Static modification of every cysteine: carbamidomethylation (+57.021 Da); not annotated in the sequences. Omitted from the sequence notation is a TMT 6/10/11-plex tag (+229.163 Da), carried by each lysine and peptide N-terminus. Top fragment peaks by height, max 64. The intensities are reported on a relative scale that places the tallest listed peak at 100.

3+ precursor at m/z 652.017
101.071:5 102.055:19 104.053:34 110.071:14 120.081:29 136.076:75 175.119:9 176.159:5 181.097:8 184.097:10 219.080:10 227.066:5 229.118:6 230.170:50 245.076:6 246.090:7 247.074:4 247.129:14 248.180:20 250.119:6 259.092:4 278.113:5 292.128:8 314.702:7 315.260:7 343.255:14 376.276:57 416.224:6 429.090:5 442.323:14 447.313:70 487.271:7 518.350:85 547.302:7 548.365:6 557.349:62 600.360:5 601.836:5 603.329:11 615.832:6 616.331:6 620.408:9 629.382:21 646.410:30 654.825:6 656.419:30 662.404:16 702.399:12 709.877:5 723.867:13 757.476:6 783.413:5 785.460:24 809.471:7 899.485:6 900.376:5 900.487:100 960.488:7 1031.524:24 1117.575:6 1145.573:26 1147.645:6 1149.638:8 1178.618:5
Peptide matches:
1) LVDVEDMNYQAAK (0.99)
Theoretical neutral mass: 1953.0283 Da
Backbone bonds with an ion: 12 of 12
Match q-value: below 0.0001
From protein: Long-chain-fatty-acid--CoA ligase 1 (Acsl1, P18163)
Protein positions: 492-504
Ions assigned: immonium Q at 101.071, immonium E at 102.055, immonium M at 104.053, immonium Y at 136.076, DM-CO internal at 219.080, ED-H2O internal at 227.066, VE internal at 229.118, tag ion at 230.170, ED internal at 245.076, MN internal at 246.090, DM internal at 247.074, NY-CO internal at 250.119, NY internal at 278.113, YQ internal at 292.128, a1 at 315.260, b1 at 343.255, y1 at 376.276, b2 at 442.323, y2 at 447.313, y3 at 518.350, b3 at 557.349, y4-NH3 at 629.382, y4 at 646.410, b4 at 656.419, b5 at 785.460, y5 at 809.471, b6 at 900.487, b7 at 1031.524, a8 at 1117.575, b8 at 1145.573

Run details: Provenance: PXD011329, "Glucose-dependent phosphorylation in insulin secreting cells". The analysed material came from Rattus norvegicus. Recorded for this sample: strain: INS-1E; material: cell lysate; medium: Krebs-Ringer bicarbonate HEPES buffer; multiplexed conditions: high glucose 16.7 mM and low glucose 2.5 mM at 5, 30 and 60 min. Cleaved with trypsin. The instrument used was LTQ Orbitrap Elite.